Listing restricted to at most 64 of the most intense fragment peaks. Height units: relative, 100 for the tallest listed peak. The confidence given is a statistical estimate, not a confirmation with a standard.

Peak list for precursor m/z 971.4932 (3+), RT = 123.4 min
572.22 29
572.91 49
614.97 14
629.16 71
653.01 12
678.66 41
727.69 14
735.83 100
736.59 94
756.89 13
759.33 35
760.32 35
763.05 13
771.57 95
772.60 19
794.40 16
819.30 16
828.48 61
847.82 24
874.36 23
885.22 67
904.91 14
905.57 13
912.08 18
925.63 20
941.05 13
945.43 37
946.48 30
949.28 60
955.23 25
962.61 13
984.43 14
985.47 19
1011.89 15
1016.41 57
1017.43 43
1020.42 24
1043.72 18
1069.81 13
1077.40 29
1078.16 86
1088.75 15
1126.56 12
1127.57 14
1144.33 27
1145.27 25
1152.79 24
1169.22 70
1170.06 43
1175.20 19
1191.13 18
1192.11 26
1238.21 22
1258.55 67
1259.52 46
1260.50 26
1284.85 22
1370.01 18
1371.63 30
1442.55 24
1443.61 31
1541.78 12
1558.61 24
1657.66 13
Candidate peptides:
#1 [+229.1629]-ERESLNANIVDAINQAADC[+125.0477]WGIR | confident
PTMs: a TMT 6/10/11-plex tag on the N-terminus and N-ethylmaleimide on C19; Calculated mass: 2911.4449 Da; Precursor error: +4.4 ppm; Share of listed intensity explained: 47%; Cleavages seen: 12 of 22; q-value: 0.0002; Taxon: Mus musculus; Measured neutral mass: 2911.458 Da; Order not shown by the fragments: E1-N8, N14-Q15, C19-W20, G21-I22
Identified fragments:
- 572.22: b8 2+
- 629.16: b9 2+
- 678.66: b10 2+
- 735.83: b11 2+
- 759.33: y5
- 771.57: b12 2+
- 874.36: y6
- 885.22: b14 2+ or y15 2+
- 945.43: y7
- 949.28: b15 2+
- 984.43: b16 2+
- 1016.41: y8
- 1017.43: y8 iso1
- 1020.42: b17 2+
- 1077.40: b18 2+
- 1258.55: y10
- 1259.52: y10 iso1
- 1284.85: b20 2+
- 1370.01: b22 2+
- 1371.63: y11
- 1442.55: y12
- 1541.78: b12

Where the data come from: Origin (species): Mus musculus. Digestion: trypsin. The spectra come from LTQ Orbitrap Velos, and fragmentation was by CID. Fragment m/z values are accurate only to about 0.5.